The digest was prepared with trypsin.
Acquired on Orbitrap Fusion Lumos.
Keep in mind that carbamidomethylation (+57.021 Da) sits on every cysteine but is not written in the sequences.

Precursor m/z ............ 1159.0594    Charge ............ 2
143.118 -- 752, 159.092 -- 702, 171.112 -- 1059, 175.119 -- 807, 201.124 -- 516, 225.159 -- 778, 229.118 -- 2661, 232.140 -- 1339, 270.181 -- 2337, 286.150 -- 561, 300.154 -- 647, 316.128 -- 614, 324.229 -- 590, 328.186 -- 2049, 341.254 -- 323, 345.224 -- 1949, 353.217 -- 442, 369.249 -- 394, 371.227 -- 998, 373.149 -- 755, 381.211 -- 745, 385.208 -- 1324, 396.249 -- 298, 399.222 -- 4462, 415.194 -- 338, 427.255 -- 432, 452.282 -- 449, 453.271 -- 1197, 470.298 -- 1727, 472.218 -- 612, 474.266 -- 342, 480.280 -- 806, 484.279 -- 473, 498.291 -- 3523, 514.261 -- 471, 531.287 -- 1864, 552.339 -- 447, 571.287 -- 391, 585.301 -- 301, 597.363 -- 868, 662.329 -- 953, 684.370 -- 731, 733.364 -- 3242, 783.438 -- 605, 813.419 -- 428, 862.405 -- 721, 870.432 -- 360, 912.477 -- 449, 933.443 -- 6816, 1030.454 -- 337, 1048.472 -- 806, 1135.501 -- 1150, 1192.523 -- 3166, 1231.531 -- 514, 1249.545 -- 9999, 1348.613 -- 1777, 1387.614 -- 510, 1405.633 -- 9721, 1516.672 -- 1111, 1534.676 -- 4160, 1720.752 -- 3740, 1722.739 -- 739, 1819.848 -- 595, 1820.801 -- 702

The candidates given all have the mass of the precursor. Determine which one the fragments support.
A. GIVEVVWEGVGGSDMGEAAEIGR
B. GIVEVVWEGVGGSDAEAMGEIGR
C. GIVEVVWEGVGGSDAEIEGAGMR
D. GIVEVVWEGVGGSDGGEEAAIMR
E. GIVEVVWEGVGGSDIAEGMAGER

Result: B, GIVEVVWEGVGGSDAEAMGEIGR. Matched b and y ions: 21 for A, 24 for B, 20 for C, 18 for D and 18 for E.

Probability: 99%
Peaks accounted for: y13 = 1249.55 | y15 = 1405.63 | y9 = 933.44 | b4 = 399.22 | y16 = 1534.68 | y17 = 1720.75 | b5 = 498.29 | y7 = 733.36 | y12 = 1192.52 | int(VE) = 229.12 | b3 = 270.18 | int(VEV) = 328.19 | y3 = 345.22 | y5 = 531.29 | y14 = 1348.61 | a5 = 470.30 | y2 = 232.14 | y11 = 1135.50 | y16-H2O = 1516.67 | b2 = 171.11 | a4 = 371.23 | y6 = 662.33 | b6 = 597.36 | y1 = 175.12 | y10 = 1048.47 | b5-H2O = 480.28 | int(WEG) = 373.15 | a2 = 143.12 | b4-H2O = 381.21 | y8 = 862.41 | imm. W = 159.09 | int(GEI) = 300.15 | int(WE) = 316.13 | int(VWEG) = 472.22 | b7 = 783.44 | int(VE-CO) = 201.12 | y13-H2O = 1231.53 | y15-H2O = 1387.61 | y5-NH3 = 514.26 | b8 = 912.48 | int(VEVV) = 427.26 | y4 = 474.27 | int(VWE) = 415.19 | y10-H2O = 1030.45